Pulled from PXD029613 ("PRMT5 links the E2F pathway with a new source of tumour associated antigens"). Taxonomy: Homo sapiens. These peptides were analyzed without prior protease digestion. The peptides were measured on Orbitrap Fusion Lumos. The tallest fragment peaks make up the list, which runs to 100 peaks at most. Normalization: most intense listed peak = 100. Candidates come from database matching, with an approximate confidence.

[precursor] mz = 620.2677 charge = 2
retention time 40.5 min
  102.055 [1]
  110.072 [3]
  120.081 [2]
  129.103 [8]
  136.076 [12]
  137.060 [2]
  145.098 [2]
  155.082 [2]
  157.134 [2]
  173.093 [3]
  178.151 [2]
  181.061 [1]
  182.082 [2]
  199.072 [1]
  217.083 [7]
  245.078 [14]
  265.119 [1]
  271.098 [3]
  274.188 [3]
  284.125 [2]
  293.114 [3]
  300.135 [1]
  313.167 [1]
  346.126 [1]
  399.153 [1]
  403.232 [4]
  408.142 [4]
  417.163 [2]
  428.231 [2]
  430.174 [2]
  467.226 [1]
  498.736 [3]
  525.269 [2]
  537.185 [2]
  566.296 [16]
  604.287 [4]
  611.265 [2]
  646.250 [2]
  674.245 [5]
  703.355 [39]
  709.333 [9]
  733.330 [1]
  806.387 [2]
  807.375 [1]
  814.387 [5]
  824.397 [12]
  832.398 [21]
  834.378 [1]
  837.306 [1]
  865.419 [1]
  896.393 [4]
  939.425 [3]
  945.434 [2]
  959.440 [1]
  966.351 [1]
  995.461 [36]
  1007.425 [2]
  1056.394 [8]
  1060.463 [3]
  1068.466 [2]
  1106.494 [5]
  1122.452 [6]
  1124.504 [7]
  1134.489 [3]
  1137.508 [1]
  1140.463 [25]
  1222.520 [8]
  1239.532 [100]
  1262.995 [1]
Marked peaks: y2 +RV 274.19, y3 +E 403.23, y4 +Y 566.30, y5 +H 703.36, y6 +E 832.40, y7 +Y 995.46, y8 +E 1124.50, b2 +DE 245.08, b3 +Y 408.14, b4 +E 537.19, b5 +H 674.25, b6 +Y 837.31, b7 +E 966.35, b8 +R 1122.45, y6-18 814.39, y8-18 1106.49, a2 217.08, a5 646.25, precursor-18^2+ 611.27, precursor 1239.53, EY-28 internal 265.12, EY internal 293.11, YEH internal 430.17, immonium E 102.06, immonium H 110.07, immonium Y 136.08
Interpretation: DEYEHYERV (99%)
Formula: C54H74N14O20
Monoisotopic mass: 1238.5204 Da
Mass error: +0.4 ppm
Backbone bonds with an ion: 8 of 8
Protein's organism: Homo sapiens
Neutral mass: 1238.521 Da